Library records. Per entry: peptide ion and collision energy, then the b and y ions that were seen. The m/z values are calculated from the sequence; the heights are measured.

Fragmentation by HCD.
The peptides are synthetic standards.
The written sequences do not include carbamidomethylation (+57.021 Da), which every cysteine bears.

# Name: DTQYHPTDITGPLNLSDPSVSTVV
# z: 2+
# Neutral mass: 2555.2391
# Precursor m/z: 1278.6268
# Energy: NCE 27
Product m/z | Abundance | annotation
--- | --- | ---
645.2627 | 151 | b5
688.3876 | 891 | y7
777.3652 | 186 | b14^2+
833.9072 | 480 | b15^2+
1026.9791 | 153 | b19^2+
1071.4741 | 566 | b9
1076.5133 | 621 | b20^2+
1120.0293 | 196 | b21^2+
1172.5219 | 490 | b10
1229.5433 | 411 | b11
1384.7318 | 178 | y14
1439.6802 | 431 | b13
1553.7230 | 431 | b14
1666.8071 | 469 | b15
1753.8391 | 506 | b16
1868.8661 | 1000 | b17

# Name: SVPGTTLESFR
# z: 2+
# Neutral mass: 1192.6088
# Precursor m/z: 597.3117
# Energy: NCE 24
Product m/z | Abundance | annotation
--- | --- | ---
175.1190 | 2 | y1
187.1077 | 30 | b2
284.1605 | 2 | b3
326.1767 | 7 | y5^2+
409.2194 | 7 | y3
427.2243 | 2 | y7^2+
504.2614 | 1000 | y9^2+
538.2620 | 17 | y4
553.7957 | 8 | y10^2+
651.3461 | 12 | y5
752.3937 | 16 | y6
853.4414 | 14 | y7
910.4629 | 25 | y8
1007.5156 | 97 | y9
1106.5841 | 3 | y10

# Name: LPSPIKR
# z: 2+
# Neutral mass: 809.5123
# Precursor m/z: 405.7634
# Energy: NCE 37
Product m/z | Abundance | annotation
--- | --- | ---
175.1190 | 390 | y1
211.1441 | 132 | b2
257.1790 | 415 | y4^2+
298.1761 | 33 | b3
300.6950 | 107 | y5^2+
303.2139 | 121 | y2
349.2214 | 103 | y6^2+
395.2289 | 13 | b4
416.2980 | 147 | y3
513.3508 | 1000 | y4
600.3828 | 707 | y5
697.4355 | 361 | y6

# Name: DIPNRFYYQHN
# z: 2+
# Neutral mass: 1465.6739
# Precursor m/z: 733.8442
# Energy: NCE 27
Product m/z | Abundance | annotation
--- | --- | ---
133.0608 | 218 | y1
229.1183 | 82 | b2
270.1197 | 578 | y2
326.1711 | 5 | b3
398.1783 | 76 | y3
535.2587 | 15 | b8^2+
561.2416 | 106 | y4
596.3151 | 71 | b5
599.2880 | 36 | b9^2+
619.7887 | 1000 | y9^2+
667.8174 | 444 | b10^2+
676.3307 | 598 | y10^2+
724.3049 | 35 | y5
743.3835 | 35 | b6
871.3734 | 18 | y6
906.4468 | 115 | b7
1027.4745 | 8 | y7
1069.5101 | 136 | b8
1141.5173 | 16 | y8
1197.5687 | 448 | b9
1238.5702 | 106 | y9
1334.6277 | 24 | b10

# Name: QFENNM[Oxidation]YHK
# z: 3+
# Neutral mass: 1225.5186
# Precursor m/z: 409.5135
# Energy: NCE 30
Product m/z | Abundance | annotation
--- | --- | ---
147.1128 | 815 | y1
276.1343 | 29 | b2
284.1717 | 845 | y2
297.6389 | 185 | y4^2+
354.6603 | 420 | y5^2+
405.1768 | 40 | b3
411.6818 | 665 | y6^2+
447.2350 | 1000 | y3
476.2031 | 435 | y7^2+
519.2198 | 40 | b4
540.7138 | 95 | b8^2+
549.7373 | 130 | y8^2+
594.2704 | 473 | y4
633.2627 | 31 | b5
708.3134 | 386 | y5
822.3563 | 235 | y6

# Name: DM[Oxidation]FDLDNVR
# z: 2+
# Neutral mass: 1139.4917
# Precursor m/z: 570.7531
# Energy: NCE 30
Product m/z | Abundance | annotation
--- | --- | ---
175.1190 | 74 | y1
263.0696 | 494 | b2
274.1874 | 37 | y2
388.2303 | 136 | y3
410.1380 | 46 | b3
439.7220 | 8 | y7^2+
503.2572 | 209 | y4
513.2397 | 20 | y8^2+
525.1650 | 58 | b4
616.3413 | 359 | y5
638.2490 | 5 | b5
731.3682 | 512 | y6
878.4366 | 1000 | y7

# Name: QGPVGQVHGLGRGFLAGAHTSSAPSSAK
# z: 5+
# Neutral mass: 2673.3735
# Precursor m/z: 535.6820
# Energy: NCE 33
Product m/z | Abundance | annotation
--- | --- | ---
147.1128 | 828 | y1
186.0873 | 656 | b2
218.1499 | 197 | y2
245.1370 | 136 | y5^2+
283.1401 | 93 | b3
305.1819 | 138 | y3
382.2085 | 78 | b4
392.2140 | 153 | y4
418.2114 | 62 | y9^2+
486.7409 | 259 | y10^2+
487.2643 | 165 | b10^2+
489.2667 | 820 | y5
550.7702 | 84 | y12^2+
560.3038 | 295 | y6
567.2885 | 88 | b6
568.3094 | 127 | b18^3+
624.6623 | 499 | y20^3+
647.3359 | 708 | y7
670.3486 | 695 | y21^3+
703.3714 | 381 | y22^3+
716.3650 | 125 | y15^2+
734.3679 | 1000 | y8
765.0647 | 246 | y24^3+
798.0875 | 109 | y25^3+
835.4156 | 484 | y9
973.5214 | 167 | b10

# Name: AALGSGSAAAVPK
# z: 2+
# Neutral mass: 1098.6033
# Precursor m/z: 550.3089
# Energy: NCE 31
Product m/z | Abundance | annotation
--- | --- | ---
143.0815 | 351 | b2
147.1128 | 333 | y1
244.1656 | 900 | y2
256.1656 | 163 | b3
313.1870 | 139 | b4
343.2340 | 90 | y3
479.2718 | 109 | y11^2+
485.3082 | 107 | y5
544.2725 | 140 | b7
556.3453 | 64 | y6
643.3774 | 67 | y7
700.3988 | 353 | y8
757.3839 | 204 | b10
787.4308 | 322 | y9
844.4523 | 1000 | y10
856.4523 | 195 | b11
957.5364 | 143 | y11

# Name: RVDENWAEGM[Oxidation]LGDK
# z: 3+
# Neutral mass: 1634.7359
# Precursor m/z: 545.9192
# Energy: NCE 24
Product m/z | Abundance | annotation
--- | --- | ---
147.1128 | 53 | y1
250.6268 | 2 | b4^2+
256.1768 | 16 | b2
262.1397 | 29 | y2
290.1440 | 7 | y5^2+
307.6483 | 20 | b5^2+
318.6547 | 27 | y6^2+
319.1612 | 126 | y3
371.2037 | 57 | b3
383.1760 | 97 | y7^2+
400.6879 | 267 | b6^2+
418.6945 | 137 | y8^2+
432.2453 | 80 | y4
436.2065 | 133 | b7^2+
500.2463 | 93 | b4
500.7278 | 14 | b8^2+
511.7342 | 62 | y9^2+
529.2385 | 35 | b9^2+
579.2807 | 39 | y5
602.7562 | 17 | b10^2+
614.2892 | 958 | b5
636.3021 | 555 | y6
659.2982 | 2 | b11^2+
687.8090 | 4 | b12^2+
765.3447 | 1000 | y7
800.3686 | 491 | b6
836.3818 | 459 | y8
871.4057 | 133 | b7
1000.4483 | 17 | b8
1057.4697 | 12 | b9
1136.5040 | 4 | y10
1204.5051 | 8 | b10

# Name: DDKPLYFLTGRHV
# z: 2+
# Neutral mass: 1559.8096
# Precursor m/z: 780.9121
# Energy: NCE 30
Product m/z | Abundance | annotation
--- | --- | ---
231.0612 | 22 | b2
255.1452 | 95 | y2
359.1561 | 80 | b3
411.2463 | 24 | y3
456.2089 | 54 | b4
468.2677 | 111 | y4
496.7693 | 24 | y8^2+
553.3113 | 19 | y9^2+
569.3154 | 256 | y5
601.8376 | 383 | y10^2+
665.8851 | 350 | y11^2+
682.3995 | 262 | y6
722.3726 | 81 | b12^2+
723.3986 | 151 | y12^2+
732.3563 | 81 | b6
829.4679 | 496 | y7
879.4247 | 23 | b7
992.5312 | 400 | y8
1105.6152 | 135 | y9
1202.6681 | 1000 | y10
1306.6790 | 26 | b11

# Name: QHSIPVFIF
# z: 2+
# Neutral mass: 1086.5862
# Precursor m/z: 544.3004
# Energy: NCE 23
Product m/z | Abundance | annotation
--- | --- | ---
166.0863 | 190 | y1
266.1248 | 10 | b2
279.1703 | 233 | y2
282.1505 | 7 | b5^2+
331.6847 | 13 | b6^2+
353.1568 | 8 | b3
405.2189 | 346 | b7^2+
426.2387 | 30 | y3
461.7609 | 238 | b8^2+
466.2408 | 83 | b4
563.2936 | 3 | b5
622.3599 | 44 | y5
662.3621 | 201 | b6
809.4304 | 1000 | b7
922.5145 | 202 | b8

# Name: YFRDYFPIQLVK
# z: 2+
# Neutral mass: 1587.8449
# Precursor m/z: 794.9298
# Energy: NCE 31
Product m/z | Abundance | annotation
--- | --- | ---
147.1128 | 507 | y1
246.1812 | 477 | y2
311.1390 | 36 | b2
359.2653 | 277 | y3
446.7030 | 73 | b6^2+
467.2401 | 70 | b3
487.3239 | 171 | y4
495.2294 | 789 | b7^2+
551.7715 | 247 | b8^2+
582.2671 | 135 | b4
600.4079 | 20 | y5
615.8007 | 744 | b9^2+
639.8639 | 14 | y10^2+
672.3428 | 265 | b10^2+
697.4607 | 245 | y6
713.3981 | 21 | y11^2+
721.8770 | 20 | b11^2+
745.3304 | 108 | b5
844.5291 | 55 | y7
892.3988 | 1000 | b6
989.4516 | 42 | b7
1007.5924 | 43 | y8
1102.5356 | 811 | b8
1122.6194 | 53 | y9
1230.5942 | 827 | b9
1343.6783 | 502 | b10
1442.7467 | 278 | b11

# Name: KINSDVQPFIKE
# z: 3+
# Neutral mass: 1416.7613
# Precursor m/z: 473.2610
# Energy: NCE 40
Product m/z | Abundance | annotation
--- | --- | ---
148.0604 | 156 | y1
242.1863 | 364 | b2
276.1554 | 838 | y2
279.6477 | 14 | b5^2+
317.1840 | 118 | y5^2+
356.2292 | 95 | b3
389.2395 | 230 | y3
443.2613 | 91 | b4
536.3079 | 153 | y4
558.2882 | 1000 | b5
633.3607 | 331 | y5
657.3566 | 265 | b6
785.4152 | 23 | b7